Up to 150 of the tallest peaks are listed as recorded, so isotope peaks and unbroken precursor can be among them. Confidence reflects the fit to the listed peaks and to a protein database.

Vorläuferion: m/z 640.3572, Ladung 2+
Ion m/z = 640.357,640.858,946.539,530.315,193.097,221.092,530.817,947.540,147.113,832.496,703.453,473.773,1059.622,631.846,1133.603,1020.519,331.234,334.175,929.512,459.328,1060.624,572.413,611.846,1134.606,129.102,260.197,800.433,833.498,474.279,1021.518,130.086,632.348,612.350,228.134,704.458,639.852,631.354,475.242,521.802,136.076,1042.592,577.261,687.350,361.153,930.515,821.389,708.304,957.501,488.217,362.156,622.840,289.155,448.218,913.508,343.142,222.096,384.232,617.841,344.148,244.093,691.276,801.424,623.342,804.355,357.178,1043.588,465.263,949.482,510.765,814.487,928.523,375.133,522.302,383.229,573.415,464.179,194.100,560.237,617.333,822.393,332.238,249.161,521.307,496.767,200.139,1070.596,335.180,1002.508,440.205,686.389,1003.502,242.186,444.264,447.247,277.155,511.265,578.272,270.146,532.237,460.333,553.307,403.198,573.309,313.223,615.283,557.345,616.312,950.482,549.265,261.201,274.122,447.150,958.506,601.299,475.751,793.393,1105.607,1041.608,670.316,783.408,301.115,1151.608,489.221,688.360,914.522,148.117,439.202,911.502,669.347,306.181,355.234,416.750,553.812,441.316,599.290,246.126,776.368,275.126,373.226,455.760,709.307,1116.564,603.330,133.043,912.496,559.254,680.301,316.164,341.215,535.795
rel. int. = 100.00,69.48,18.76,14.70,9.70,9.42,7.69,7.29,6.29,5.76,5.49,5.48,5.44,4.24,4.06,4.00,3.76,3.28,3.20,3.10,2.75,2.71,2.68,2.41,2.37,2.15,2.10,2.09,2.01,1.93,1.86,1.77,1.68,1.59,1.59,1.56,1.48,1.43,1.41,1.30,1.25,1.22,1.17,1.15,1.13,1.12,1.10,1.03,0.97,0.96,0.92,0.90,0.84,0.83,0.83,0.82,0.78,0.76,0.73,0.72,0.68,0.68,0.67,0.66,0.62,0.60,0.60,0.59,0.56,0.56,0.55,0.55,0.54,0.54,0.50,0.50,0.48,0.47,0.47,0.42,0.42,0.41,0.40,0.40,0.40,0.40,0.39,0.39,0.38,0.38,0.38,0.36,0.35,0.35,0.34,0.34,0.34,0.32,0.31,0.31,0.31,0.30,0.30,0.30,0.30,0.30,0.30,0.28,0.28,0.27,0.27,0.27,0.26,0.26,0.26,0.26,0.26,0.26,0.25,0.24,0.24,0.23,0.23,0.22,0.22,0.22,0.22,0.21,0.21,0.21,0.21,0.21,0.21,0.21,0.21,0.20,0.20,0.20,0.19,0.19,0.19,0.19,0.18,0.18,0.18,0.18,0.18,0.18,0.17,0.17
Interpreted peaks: [(147.113, "y1"), (260.197, "y2"), (331.234, "y3"), (459.328, "y4"), (572.413, "y5"), (703.453, "y6"), (832.496, "y7"), (416.750, "y7 2+"), (946.539, "y8"), (473.773, "y8 2+"), (1059.622, "y9"), (530.315, "y9 2+"), (611.846, "y10 2+"), (221.092, "b2"), (334.175, "b3"), (448.218, "b4"), (577.261, "b5"), (708.304, "b6"), (821.389, "b7"), (949.482, "b8"), (475.242, "b8 2+"), (1020.519, "b9"), (510.765, "b9 2+"), (1133.603, "b10"), (129.102, "y1-H2O"), (130.086, "y1-NH3"), (242.186, "y2-H2O"), (313.223, "y3-H2O"), (441.316, "y4-H2O"), (814.487, "y7-H2O"), (928.523, "y8-H2O"), (929.512, "y8-NH3"), (465.263, "y8-NH3 2+"), (1041.608, "y9-H2O"), (1042.592, "y9-NH3"), (521.307, "y9-H2O 2+"), (521.802, "y9-NH3 2+"), (603.330, "y10-NH3 2+"), (316.164, "b3-H2O"), (559.254, "b5-H2O"), (560.237, "b5-NH3"), (691.276, "b6-NH3"), (804.355, "b7-NH3"), (1002.508, "b9-H2O"), (193.097, "a2"), (306.181, "a3"), (549.265, "a5"), (793.393, "a7"), (1105.607, "a10"), (631.354, "precursor-H2O 2+"), (631.846, "precursor-NH3 2+"), (640.357, "precursor 2+"), (200.139, "int(KA)"), (228.134, "int(IN)"), (244.093, "int(NE)"), (249.161, "int(YI-CO)"), (277.155, "int(YI)"), (357.178, "int(INE)"), (373.226, "int(MLK)"), (375.133, "int(NEM)"), (444.264, "int(MLKA)"), (488.217, "int(INEM)"), (136.076, "imm(Y)"), (148.117, "y1 M+1"), (194.100, "a2 M+1"), (222.096, "b2 M+1"), (261.201, "y2 M+1"), (332.238, "y3 M+1"), (335.180, "b3 M+1"), (460.333, "y4 M+1"), (474.279, "y8 2+ M+1"), (489.221, "int(INEM) M+1"), (511.265, "b9 2+ M+1"), (522.302, "y9-NH3 2+ M+1"), (530.817, "y9 2+ M+1"), (573.415, "y5 M+1"), (612.350, "y10 2+ M+1"), (632.348, "precursor-NH3 2+ M+1"), (640.858, "precursor 2+ M+1"), (704.458, "y6 M+1"), (709.307, "b6 M+1"), (822.393, "b7 M+1"), (833.498, "y7 M+1"), (930.515, "y8-NH3 M+1"), (947.540, "y8 M+1"), (950.482, "b8 M+1"), (1021.518, "b9 M+1"), (1043.588, "y9-NH3 M+1"), (1060.624, "y9 M+1"), (1134.606, "b10 M+1")]
Sequences that fit:
1) GYINEMLKAIK | 99%
Elemental formula: C58H98N14O16S
Monoisotopic mass: 1278.7006 Da
Error: -0.6 ppm
Observed mass: 1278.700 Da

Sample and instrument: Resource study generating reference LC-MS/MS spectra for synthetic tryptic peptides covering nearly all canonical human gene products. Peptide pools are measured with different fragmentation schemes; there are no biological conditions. Experimental condition: run type: standard. Tandem mass spectra were obtained by HCD. Origin: chemical peptide synthesis.